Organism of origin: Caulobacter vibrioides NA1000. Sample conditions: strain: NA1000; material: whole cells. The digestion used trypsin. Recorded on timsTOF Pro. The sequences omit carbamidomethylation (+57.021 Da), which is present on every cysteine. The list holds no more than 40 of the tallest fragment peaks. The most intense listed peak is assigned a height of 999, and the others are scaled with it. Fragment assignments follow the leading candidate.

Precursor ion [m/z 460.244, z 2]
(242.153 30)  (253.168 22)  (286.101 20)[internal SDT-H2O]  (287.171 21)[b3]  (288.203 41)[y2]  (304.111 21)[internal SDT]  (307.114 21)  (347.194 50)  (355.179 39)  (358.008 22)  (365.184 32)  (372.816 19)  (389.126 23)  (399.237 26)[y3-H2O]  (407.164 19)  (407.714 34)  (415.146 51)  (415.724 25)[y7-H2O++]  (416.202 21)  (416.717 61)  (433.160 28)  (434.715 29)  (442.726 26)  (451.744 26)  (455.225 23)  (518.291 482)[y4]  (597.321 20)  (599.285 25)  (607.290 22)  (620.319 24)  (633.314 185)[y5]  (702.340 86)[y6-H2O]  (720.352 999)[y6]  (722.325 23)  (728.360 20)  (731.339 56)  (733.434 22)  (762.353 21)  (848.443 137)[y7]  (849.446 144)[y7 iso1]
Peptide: AKSDTEIR
Reliability: 99%
Molecular formula: C37H66N12O15
Matched intensity: 73%
Bond coverage: 5 of 7
Protein match: DUF2939 domain-containing protein (CCNA_01828, A0A0H3C8W7)
Position in protein: 137-144
Species: Caulobacter vibrioides
Measured neutral mass: 918.473 Da
Order taken from the database: T5-E6, I7-R8